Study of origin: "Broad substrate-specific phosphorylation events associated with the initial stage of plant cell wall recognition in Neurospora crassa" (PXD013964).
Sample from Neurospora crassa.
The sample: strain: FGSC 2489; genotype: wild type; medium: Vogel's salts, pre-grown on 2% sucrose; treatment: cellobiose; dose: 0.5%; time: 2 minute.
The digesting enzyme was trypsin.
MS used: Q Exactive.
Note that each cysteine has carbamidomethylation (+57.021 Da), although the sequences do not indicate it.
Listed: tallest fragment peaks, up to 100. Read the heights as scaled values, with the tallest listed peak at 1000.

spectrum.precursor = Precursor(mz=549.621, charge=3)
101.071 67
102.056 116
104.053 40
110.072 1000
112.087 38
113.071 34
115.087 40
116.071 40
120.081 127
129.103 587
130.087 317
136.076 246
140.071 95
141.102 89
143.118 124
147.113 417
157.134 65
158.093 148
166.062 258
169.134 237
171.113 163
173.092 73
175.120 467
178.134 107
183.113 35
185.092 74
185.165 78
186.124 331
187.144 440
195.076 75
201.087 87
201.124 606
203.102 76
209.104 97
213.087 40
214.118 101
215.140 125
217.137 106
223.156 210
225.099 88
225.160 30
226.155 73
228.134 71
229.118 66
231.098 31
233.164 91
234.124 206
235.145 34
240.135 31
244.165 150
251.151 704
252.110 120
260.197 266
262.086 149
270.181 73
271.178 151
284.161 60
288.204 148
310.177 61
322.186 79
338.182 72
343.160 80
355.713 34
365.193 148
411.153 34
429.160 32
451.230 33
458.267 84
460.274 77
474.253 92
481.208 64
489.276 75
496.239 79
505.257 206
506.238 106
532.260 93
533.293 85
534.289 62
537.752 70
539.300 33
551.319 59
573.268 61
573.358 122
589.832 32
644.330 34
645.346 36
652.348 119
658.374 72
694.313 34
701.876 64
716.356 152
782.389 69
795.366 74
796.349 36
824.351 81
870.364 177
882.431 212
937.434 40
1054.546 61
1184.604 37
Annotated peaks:
102.06: immonium E
110.07: immonium H
129.10: y1-H2O
130.09: y1-NH3
147.11: y1
223.16: a2
251.15: b2
260.20: y2
322.19: AHL internal
343.16: NVE internal
355.71: y6++
365.19: b3
451.23: HLAE internal
460.27: y4
537.75: b10++
573.36: y5
937.43: b9
1054.55: y10
Proposed sequence: LHNVETGDAHLAELK (0.99)
Modified residues: none; Monoisotopic mass: 1645.8424 Da; Explained intensity: 33%; Bond coverage: 8 of 14; Protein: 6-phosphogluconate dehydrogenase 2 (NCU11370, A7UX45); Organism: Neurospora crassa; Precursor neutral mass: 1645.841 Da; Residues the ladder does not order: L1-H2, V4-E5, T6-A9, A12-E13